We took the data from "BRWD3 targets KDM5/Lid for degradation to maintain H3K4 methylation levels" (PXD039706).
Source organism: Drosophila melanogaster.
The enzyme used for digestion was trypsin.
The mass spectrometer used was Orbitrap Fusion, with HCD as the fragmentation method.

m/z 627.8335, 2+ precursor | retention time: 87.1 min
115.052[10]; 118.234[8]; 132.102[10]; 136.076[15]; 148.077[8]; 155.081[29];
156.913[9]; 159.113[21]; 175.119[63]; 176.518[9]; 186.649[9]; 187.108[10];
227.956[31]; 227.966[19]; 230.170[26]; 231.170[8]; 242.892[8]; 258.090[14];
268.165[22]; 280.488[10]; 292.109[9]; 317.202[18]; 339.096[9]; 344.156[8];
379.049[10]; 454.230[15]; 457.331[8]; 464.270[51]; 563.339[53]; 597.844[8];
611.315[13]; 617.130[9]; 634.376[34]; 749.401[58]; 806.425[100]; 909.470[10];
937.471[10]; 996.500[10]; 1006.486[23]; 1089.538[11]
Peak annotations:
ion	m/z
y1 +L	132.102
y2 +V	231.170
b1 +[TMT6plex]-S	317.202
b2 +F	464.270
b3 +V	563.339
b4 +A	634.376
b5 +D	749.401
b6 +G	806.425
b7 +M	937.471
b8-H2O	1006.486
a7	909.470
int(SV-CO)	159.113
int(SV)	187.108
intact tag	230.170
Best candidate: [TMT6plex]-SFVADGMSVL
Confidence in the match: confident
Could also be: -
Elemental formula: C53[13C]4H92N11[15N]O17S
Theoretical neutral mass: 1253.6529 Da
Mass error: -0.3 ppm
Cleavages seen: 9 of 9
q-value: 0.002
Observed mass: 1253.652 Da
Order taken from the database: none